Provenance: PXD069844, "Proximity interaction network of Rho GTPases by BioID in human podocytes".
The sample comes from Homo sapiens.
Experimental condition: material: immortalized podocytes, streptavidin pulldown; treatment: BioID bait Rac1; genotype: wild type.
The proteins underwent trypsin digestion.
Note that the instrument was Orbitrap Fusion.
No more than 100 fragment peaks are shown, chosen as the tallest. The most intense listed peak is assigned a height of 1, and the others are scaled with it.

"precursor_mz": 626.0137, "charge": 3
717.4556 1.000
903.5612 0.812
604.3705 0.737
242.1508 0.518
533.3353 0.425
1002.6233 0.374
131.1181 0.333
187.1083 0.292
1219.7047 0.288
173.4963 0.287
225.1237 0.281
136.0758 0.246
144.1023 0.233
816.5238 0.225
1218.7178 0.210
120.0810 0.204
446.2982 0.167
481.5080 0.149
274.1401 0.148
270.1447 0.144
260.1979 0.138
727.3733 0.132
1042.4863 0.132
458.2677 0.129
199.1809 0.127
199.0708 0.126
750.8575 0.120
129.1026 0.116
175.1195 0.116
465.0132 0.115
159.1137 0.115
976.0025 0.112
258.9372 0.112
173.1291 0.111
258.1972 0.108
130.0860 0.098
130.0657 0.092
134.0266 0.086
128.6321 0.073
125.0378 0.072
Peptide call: LQSSLESEVSVLASK(cm)LK
Est. probability: 0.75
Explained peaks: 717.4556 y6, 903.5612 y8, 604.3705 y5, 242.1508 b2, 533.3353 y4, 1002.6233 y9, 187.1083 VS internal, 225.1237 b2-NH3, 816.5238 y7, 1218.7178 y11, 446.2982 y3, 274.1401 SK(cm) internal, 260.1979 y2, 727.3733 b7-H2O, 129.1026 y1-H2O, 159.1137 VS-CO internal, 130.0860 y1-NH3